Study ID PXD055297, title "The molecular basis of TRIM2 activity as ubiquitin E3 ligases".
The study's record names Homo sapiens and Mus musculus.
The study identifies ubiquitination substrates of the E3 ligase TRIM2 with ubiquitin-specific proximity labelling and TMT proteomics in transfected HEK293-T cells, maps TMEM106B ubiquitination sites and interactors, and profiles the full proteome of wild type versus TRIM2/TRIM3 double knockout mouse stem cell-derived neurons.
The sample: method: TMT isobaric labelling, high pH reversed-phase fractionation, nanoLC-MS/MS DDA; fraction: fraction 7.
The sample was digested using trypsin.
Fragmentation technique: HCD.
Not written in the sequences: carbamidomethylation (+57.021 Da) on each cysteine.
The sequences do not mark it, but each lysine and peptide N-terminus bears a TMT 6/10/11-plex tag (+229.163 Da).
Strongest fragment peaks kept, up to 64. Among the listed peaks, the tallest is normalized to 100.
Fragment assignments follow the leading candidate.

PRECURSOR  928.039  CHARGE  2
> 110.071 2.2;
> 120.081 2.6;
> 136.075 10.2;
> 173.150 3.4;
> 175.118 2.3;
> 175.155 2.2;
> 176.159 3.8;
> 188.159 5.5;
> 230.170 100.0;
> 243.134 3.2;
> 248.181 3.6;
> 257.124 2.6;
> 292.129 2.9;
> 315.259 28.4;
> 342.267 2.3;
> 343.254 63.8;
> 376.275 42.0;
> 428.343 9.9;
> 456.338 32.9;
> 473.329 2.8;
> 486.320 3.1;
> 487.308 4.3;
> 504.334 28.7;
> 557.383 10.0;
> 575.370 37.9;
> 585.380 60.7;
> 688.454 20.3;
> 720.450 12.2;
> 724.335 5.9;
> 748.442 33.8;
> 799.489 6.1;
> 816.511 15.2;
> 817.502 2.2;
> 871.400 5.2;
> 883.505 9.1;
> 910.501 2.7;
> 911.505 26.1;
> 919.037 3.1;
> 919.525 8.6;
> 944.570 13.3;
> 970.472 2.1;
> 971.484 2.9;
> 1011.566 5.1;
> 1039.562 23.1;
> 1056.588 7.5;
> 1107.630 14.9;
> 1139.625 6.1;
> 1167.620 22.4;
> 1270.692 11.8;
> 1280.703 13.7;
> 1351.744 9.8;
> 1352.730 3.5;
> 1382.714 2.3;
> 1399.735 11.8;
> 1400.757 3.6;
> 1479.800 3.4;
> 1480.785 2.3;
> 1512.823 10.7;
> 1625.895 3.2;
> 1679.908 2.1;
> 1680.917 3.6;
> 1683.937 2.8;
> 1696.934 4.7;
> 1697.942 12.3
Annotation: 136.075 Y immonium | 230.170 tag ion | 243.134 internal IE | 257.124 internal QQ | 292.129 internal YQ | 315.259 a1 | 343.254 b1 | 376.275 y1 | 428.343 a2 | 456.338 b2 | 486.320 y2-H2O | 487.308 y2-NH3 | 504.334 y2 | 557.383 a3 | 575.370 y3 | 585.380 b3 | 688.454 y4 | 720.450 a4 | 748.442 b4 | 799.489 y5-NH3 | 816.511 y5 | 883.505 a5 | 911.505 b5 | 919.037 parent-H2O^2 | 919.525 parent-NH3^2 | 944.570 y6 | 1011.566 a6 | 1039.562 b6 | 1107.630 y7 | 1139.625 a7 | 1167.620 b7 | 1270.692 y8 | 1280.703 b8 | 1351.744 b9 | 1382.714 y9-NH3 | 1399.735 y9 | 1479.800 b10 | 1512.823 y10
Peptide call: LIEYYQQLAQK, high
Mods: only the fixed ones
Molecular formula: C81[13C]8H141N17[15N]2O23
Calculated mass: 1854.0657 Da
Matched intensity: 88%
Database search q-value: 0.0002
Precursor neutral mass: 1854.063 Da
Order not fixed by the main ion series: none